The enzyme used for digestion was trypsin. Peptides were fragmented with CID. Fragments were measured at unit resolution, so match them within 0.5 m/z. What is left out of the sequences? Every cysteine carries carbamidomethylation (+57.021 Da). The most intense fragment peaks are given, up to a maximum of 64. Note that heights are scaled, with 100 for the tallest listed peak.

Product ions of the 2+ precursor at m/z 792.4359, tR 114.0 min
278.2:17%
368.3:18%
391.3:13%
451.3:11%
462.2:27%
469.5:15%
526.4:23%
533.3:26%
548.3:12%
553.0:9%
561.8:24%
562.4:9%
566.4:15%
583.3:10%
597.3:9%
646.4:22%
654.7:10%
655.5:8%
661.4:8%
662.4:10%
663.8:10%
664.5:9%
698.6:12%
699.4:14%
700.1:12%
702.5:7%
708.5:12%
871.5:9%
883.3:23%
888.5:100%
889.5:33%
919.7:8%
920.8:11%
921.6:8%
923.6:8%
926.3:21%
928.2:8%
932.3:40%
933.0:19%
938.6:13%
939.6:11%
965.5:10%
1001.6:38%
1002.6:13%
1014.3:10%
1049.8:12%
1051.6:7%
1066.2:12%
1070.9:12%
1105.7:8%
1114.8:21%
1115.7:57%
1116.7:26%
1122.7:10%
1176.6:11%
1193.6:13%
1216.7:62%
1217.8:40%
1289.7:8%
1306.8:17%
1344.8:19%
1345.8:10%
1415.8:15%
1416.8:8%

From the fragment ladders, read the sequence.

Precursor m/z 792.4359, charge 2+, neutral mass 1582.857 Da.

With water plus a proton (19.018) as the starting point, the y ladder from the C-terminus reads:
y2 278.2: +259.2 = possibly C(+57.02) + V, or K/Q + M (order not shown)
y3 391.3: +113.1 = L/I
y4 462.2: +70.9 = A
y5 533.3: +71.1 = A
y6 646.4: +113.1 = L/I
y8 888.5: +242.1 = possibly E + L/I, or K/Q + N (order not shown)
y9 1001.6: +113.1 = L/I
y10 1115.7: +114.1 = N
y11 1216.7: +101.0 = T
y12 1344.8: +128.1 = K/Q
y13 1415.8: +71.0 = A
Whole peptide (MH+) minus the last y ion: 168.1 = possibly A + P (order not shown)

Reading the b ions from the N-terminus, with a proton (1.007) as the start:
b? 368.3: +367.3 = unidentified residues
b? 583.3: +215.0 = possibly K/Q + S, or N + T (order not shown)
b? 938.6: +355.3 = unidentified residues
b? 1051.6: +113.0 = L/I
b? 1122.7: +71.1 = A
b? 1193.6: +70.9 = A
b? 1306.8: +113.2 = L/I
Beyond the last b ion, up to the whole peptide (MH+, less water): 259.1 = possibly C(+57.02) + V, or K/Q + M (order not shown)

Reading, N- to C-terminus: (168.1 Da)A(K/Q)TNL(242.1 Da)LAAL(259.2 Da) (unresolved stretches are given as masses). Each L may be isoleucine.

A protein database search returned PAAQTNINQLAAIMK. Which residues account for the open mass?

PA accounts for the 168.1 gap (calc. 168.090).
NQ accounts for the 242.1 gap (calc. 242.102).
MK accounts for the 259.2 gap (calc. 259.135).
Whole peptide: calculated 1582.850 Da, measured 1582.857.

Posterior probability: 99%
Peak annotations: y(8) 888.5 | y(11) 1216.7 | y(10) 1115.7 | y(11) isotope 1217.8 | y(9) 1001.6 | y(8) isotope 889.5 | y(4) 462.2 | y(10) isotope 1116.7 | y(5) 533.3 | y(6) 646.4 | y(12) 1344.8 | b(4) 368.3 | y(2) 278.2 | b(13) 1306.8 | b(6)-NH3 566.4 | y(13) 1415.8 | b(12) 1193.6 | b(9) 938.6 | y(3) 391.3 | y(9) isotope 1002.6 | y(13)++ 708.5 | b(5)-H2O 451.3 | b(12)-NH3 1176.6 | b(11) 1122.7 | y(12) isotope 1345.8 | b(6) 583.3 | y(8)-NH3 871.5 | y(13) isotope 1416.8 | b(13)-NH3 1289.7 | b(11)-NH3 1105.7 | b(10) 1051.6